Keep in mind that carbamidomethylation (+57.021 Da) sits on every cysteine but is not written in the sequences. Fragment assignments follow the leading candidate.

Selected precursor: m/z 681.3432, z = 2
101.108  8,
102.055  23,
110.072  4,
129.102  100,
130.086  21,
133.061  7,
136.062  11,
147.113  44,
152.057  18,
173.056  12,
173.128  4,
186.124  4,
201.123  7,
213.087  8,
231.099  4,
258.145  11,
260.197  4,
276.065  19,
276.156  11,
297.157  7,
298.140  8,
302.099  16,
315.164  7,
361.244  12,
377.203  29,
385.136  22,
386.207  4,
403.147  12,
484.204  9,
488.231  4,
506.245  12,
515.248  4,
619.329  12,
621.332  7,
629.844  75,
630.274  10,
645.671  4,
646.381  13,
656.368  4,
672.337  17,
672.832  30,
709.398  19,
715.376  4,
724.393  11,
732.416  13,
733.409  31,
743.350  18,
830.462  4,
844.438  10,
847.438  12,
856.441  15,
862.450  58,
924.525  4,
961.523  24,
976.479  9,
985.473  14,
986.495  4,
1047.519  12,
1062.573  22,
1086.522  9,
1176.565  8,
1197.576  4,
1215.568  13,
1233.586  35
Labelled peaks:
  101.108 a1
  102.055 immonium E
  129.102 y1-H2O
  130.086 y1-NH3
  147.113 y1
  186.124 b2
  213.087 ET-H2O internal
  231.099 ET internal
  258.145 y2-H2O
  276.156 y2
  297.157 b3-H2O
  298.140 b3-NH3
  315.164 b3
  377.203 y3
  386.207 b4
  488.231 y4-H2O
  506.245 y4
  515.248 b5
  619.329 y5
  630.274 b6
  672.337 precursor-H2O++
  672.832 precursor-NH3++
  715.376 y6-NH3
  732.416 y6
  743.350 b7
  847.438 y7
  856.441 b8
  976.479 y8
  985.473 b9
  1047.519 y9
  1086.522 b10
  1176.565 y10
  1197.576 b11-H2O
  1215.568 b11
  1233.586 y11
Proposed sequence: KGEAEDILETEK
Estimated probability: 0.99
Molecular formula: C57H96N14O24 | Calculated mass: 1360.6722 Da | Error: -0.3 ppm | Intensity explained: 55% | Source protein: Plasminogen receptor (KT) (PLGRKT, Q9HBL7) | Species: Homo sapiens | Measured neutral mass: 1360.672 Da | Order not shown by the fragments: none

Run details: Origin (species): Homo sapiens. The technique used to fragment the peptides was HCD.